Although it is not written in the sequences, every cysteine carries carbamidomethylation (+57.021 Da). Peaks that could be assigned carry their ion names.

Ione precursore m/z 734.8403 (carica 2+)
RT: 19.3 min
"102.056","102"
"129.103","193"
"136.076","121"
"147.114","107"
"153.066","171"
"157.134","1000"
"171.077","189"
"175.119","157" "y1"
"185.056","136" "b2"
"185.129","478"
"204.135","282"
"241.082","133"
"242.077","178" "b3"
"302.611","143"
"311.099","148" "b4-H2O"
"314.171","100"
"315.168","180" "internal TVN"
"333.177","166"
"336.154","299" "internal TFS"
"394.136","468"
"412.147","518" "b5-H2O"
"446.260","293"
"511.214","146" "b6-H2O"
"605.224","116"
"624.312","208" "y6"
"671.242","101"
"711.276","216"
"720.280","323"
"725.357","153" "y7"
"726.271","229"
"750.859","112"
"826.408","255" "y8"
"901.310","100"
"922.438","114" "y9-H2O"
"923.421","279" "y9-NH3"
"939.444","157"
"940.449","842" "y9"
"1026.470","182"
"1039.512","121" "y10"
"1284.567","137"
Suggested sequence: SN[-17.0265]GSTVNTTGTFSGR
ID confidence: 0.75

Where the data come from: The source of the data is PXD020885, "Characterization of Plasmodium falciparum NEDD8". Organism(s): Saccharomyces cerevisiae. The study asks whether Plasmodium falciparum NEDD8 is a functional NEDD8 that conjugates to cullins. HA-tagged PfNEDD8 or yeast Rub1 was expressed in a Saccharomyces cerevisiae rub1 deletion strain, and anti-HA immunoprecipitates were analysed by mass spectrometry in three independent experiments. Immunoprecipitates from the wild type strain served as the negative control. The sample: strain: BY4741; material: anti-HA immunoprecipitate of cell lysate; genotype: rub1 deletion expressing HA-tagged P. falciparum NEDD8; treatment: anti-HA immunoprecipitation; medium: YPD; extract: in-gel tryptic digest. Proteins were cut into peptides with trypsin. MS instrument: Q Exactive HF | fragmentation: HCD.